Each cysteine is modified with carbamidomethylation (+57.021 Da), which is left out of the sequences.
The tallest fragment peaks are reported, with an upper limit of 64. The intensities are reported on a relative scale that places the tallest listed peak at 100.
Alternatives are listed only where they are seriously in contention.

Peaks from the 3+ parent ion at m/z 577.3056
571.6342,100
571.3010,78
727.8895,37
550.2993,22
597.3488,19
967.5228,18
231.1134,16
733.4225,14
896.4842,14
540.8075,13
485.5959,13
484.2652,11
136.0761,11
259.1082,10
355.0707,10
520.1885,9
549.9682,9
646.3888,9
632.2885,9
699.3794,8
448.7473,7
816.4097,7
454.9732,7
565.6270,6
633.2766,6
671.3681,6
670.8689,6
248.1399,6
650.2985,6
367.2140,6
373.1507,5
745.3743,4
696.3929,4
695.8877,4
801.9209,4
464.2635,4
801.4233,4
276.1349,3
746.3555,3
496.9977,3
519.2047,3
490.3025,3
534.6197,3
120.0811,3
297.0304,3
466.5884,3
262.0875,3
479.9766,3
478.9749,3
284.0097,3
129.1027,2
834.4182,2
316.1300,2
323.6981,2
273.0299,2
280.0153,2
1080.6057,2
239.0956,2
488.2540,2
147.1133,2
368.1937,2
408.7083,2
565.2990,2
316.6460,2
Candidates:
1) QFGGM(ox)LLAYSGVQSKK - secure, 99%
Molecular formula: C77H124N20O23S
Monoisotopic mass: 1728.8869 Da
Precursor error: +4.7 ppm
Intensity explained: 83%
Backbone bonds with an ion: 12 of 15
Protein match: Calcium uptake protein 1, mitochondrial (MICU1, Q9BPX6)
Observed mass: 1728.895 Da
Stretches of unproven order: G11-V12, Q13-K15
Peak annotations:
ion	m/z
precursor-NH3+++	571.6342
precursor-H2O+++	571.3010
y14++	727.8895
y11++	597.3488
y9	967.5228
y7	733.4225
y8	896.4842
y10++	540.8075
y14+++	485.5959
y9++	484.2652
immonium Y	136.0761
b2-NH3	259.1082
b5-NH3	520.1885
y6	646.3888
b6-H2O	632.2885
y13++	699.3794
y8++	448.7473
b8-H2O	816.4097
b6-NH3	633.2766
y12++ isotope	671.3681
y12++	670.8689
a2	248.1399
b6	650.2985
y7++	367.2140
b4-NH3	373.1507
b7-H2O	745.3743
y14-CH4SO++ isotope	696.3929
y14-CH4SO++	695.8877
y15++ isotope	801.9209
y15++	801.4233
b2	276.1349
b7-NH3	746.3555
b5-H2O	519.2047
y4	490.3025
y15+++	534.6197
immonium F	120.0811
y13+++	466.5884
internal GGM(ox)	262.0875
y1-H2O	129.1027
b8	834.4182
b3-NH3	316.1300
y6++	323.6981
y10	1080.6057
y1	147.1133

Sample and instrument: The biological material was derived from Homo sapiens. The peptides come from proteins digested with trypsin. The method of fragmentation was HCD.